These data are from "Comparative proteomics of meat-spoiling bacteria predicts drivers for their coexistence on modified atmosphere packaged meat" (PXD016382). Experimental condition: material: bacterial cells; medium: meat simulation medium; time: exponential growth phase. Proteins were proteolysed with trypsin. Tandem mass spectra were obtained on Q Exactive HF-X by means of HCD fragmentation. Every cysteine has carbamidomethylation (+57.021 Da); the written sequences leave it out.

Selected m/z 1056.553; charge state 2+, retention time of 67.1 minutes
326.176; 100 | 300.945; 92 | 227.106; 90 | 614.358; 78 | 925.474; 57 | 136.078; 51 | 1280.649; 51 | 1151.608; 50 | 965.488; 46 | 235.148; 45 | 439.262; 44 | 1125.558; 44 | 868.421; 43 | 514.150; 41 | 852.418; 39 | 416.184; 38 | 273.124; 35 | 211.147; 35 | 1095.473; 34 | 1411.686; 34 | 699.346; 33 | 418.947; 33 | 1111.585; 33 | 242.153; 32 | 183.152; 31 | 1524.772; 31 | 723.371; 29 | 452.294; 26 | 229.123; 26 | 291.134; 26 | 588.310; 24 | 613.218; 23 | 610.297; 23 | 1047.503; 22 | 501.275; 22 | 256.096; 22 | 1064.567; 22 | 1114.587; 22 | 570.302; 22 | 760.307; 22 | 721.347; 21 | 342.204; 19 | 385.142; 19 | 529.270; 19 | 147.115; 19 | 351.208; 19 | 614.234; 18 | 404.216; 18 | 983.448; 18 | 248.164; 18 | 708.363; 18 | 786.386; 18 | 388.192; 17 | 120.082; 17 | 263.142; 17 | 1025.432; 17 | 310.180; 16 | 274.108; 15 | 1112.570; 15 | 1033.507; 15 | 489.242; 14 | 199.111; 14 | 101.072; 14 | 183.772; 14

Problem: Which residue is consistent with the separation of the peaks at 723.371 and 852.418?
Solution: It works out to 129.047, which fits glutamate (E) (residue mass 129.043).

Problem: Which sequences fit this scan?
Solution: YVPEVLMESVLELNDAYK
Estimated confidence: 99%

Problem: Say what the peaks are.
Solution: {"147.115": "y1", "310.180": "y2", "610.297": "y5", "723.371": "y6", "852.418": "y7", "965.488": "y8", "1064.567": "y9", "1151.608": "y10", "1280.649": "y11", "1411.686": "y12", "1524.772": "y13", "925.474": "y16^2", "263.142": "b2", "489.242": "b4", "588.310": "b5", "868.421": "y15-NH3^2", "570.302": "b5-H2O", "235.148": "a2", "326.176": "int(VPE)", "342.204": "int(EVL)", "439.262": "int(PEVL)", "699.346": "int(PEVLME)", "136.078": "immonium Y"}

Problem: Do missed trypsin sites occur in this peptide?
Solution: Missed sites: 0.